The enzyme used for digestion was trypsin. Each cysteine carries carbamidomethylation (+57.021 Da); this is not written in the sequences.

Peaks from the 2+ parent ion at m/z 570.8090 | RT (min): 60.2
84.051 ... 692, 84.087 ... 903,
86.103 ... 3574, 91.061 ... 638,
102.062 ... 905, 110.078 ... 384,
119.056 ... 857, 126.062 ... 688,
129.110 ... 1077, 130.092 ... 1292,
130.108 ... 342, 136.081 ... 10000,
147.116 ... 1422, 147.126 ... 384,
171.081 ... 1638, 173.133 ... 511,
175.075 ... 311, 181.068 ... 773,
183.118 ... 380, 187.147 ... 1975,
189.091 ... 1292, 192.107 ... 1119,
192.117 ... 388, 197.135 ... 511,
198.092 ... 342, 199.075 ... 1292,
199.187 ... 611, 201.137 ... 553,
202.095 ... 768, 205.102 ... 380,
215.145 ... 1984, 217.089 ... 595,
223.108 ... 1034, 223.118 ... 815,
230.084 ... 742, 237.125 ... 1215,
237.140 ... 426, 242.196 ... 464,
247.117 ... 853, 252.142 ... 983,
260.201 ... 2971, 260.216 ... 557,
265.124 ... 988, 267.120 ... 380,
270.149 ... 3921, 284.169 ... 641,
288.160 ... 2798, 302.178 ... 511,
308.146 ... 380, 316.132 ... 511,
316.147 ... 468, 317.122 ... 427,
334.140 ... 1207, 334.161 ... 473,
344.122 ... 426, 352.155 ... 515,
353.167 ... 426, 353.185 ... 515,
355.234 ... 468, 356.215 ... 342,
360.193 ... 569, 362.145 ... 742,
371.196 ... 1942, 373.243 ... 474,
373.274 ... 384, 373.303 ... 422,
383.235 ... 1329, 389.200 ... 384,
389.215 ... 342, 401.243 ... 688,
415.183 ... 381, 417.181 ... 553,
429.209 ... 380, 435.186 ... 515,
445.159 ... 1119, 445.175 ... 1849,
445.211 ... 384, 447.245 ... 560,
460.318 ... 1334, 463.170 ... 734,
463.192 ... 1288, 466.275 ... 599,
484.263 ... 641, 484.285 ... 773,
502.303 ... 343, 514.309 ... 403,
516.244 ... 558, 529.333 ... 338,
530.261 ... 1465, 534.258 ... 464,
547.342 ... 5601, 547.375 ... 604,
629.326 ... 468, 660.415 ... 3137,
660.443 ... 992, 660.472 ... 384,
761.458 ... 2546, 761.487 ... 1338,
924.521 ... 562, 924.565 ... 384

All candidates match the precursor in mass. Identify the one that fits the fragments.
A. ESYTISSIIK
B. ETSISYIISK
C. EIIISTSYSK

A fits best. The matched b and y ions number 9 for A, 2 for B and 2 for C.

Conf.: confident
Annotated peaks:
547.342,y5
270.149,internal-ISS-H2O
260.201,y2
288.160,internal-ISS
147.116,y1
761.487,y7
460.318,y4
130.092,y1-NH3
189.091,a2
199.075,b2-H2O
463.192,b4-H2O
660.443,y6
362.145,b3-H2O
401.243,internal-ISSI
284.169,internal-TIS-H2O
217.089,b2
924.521,y8
352.155,a3
302.178,internal-TIS
373.274,y3
389.215,internal-TISS
529.333,y5-H2O